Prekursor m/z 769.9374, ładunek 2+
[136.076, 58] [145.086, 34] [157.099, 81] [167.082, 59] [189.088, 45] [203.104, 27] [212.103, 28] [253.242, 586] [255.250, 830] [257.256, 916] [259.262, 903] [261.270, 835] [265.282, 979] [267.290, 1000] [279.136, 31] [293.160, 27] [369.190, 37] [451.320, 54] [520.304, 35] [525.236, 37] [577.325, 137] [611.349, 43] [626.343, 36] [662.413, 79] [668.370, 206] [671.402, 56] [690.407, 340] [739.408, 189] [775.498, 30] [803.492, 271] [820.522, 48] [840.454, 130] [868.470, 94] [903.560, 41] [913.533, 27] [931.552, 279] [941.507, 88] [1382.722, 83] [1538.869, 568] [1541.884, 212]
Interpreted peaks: none
Call: no peptide assigned
Observed mass: 1537.860 Da

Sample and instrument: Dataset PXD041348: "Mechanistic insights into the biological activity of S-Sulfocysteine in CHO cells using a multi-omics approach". The sample material stems from Cricetulus griseus. Sample conditions: run type: fraction series; strain: CHO-K1 GS; material: cells; extract: tryptic peptides, high pH reversed-phase fraction; fraction: fraction 3. Proteins were subjected to digestion with trypsin. Data acquired on timsTOF Pro.